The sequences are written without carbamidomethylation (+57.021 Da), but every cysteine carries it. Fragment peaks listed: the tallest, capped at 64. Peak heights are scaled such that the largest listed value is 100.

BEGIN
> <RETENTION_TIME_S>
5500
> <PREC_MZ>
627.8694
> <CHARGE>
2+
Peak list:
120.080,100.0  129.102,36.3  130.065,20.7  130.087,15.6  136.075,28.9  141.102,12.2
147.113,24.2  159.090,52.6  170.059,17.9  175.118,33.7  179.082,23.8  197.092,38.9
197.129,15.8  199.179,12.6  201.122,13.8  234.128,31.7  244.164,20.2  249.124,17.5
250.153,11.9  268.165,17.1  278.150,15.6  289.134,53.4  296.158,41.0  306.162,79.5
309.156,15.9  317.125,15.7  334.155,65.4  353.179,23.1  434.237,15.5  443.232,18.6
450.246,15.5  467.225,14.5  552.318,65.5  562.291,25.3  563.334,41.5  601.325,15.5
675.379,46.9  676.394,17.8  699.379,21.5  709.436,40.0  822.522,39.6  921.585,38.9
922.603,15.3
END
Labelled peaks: y1 147.113; y7 709.436; y8 822.522; y9 921.585; b2 334.155; y1-H2O 129.102; y1-NH3 130.087; a2 306.162; Imm-F 120.080; Imm-W 159.090
Leading candidate: WFVLGVGHVIK, 90%
Calculated monoisotopic mass: 1253.7285 Da | Precursor neutral mass: 1253.724 Da | Residues the ladder does not order: W1-F2, G5-I10

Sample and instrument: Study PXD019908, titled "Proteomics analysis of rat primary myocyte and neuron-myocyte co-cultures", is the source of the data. The sample comes from Rattus norvegicus. The peptides come from proteins digested with trypsin. The mass spectrometer used for acquisition was Q Exactive.